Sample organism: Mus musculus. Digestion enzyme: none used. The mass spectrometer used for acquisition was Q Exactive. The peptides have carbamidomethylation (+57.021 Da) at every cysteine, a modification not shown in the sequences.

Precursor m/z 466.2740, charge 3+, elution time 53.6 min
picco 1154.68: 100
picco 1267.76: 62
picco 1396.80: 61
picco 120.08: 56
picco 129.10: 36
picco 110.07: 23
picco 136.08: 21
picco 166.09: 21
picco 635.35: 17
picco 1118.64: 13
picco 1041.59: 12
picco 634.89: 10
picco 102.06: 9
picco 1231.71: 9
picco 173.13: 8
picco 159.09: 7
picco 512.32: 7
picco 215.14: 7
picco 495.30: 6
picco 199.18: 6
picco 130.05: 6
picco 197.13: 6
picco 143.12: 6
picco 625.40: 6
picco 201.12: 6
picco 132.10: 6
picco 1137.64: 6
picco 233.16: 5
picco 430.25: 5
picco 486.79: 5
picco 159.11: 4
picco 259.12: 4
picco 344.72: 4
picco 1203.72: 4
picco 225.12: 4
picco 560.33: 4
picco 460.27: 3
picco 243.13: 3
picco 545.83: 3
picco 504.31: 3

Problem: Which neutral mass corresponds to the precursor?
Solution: 1395.800 Da, obtained as 3 × (m/z − 1.00728).

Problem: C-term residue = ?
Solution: Phenylalanine [F].

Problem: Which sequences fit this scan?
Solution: [+42.0106]-SILRIHAREIF
Estimated probability: 0.99

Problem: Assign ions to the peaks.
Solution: 1154.68 y9, 1267.76 y10, 1396.80 parent, 120.08 imm. F, 110.07 imm. H, 166.09 y1, 635.35 y5, 1118.64 b9, 1041.59 y8, 102.06 a1, 1231.71 b10, 512.32 b4, 215.14 a2, 495.30 b8++, 130.05 b1, 625.40 b5, 1137.64 y9-NH3, 486.79 b8-NH3++, 225.12 b2-H2O, 460.27 parent-H2O+++, 243.13 b2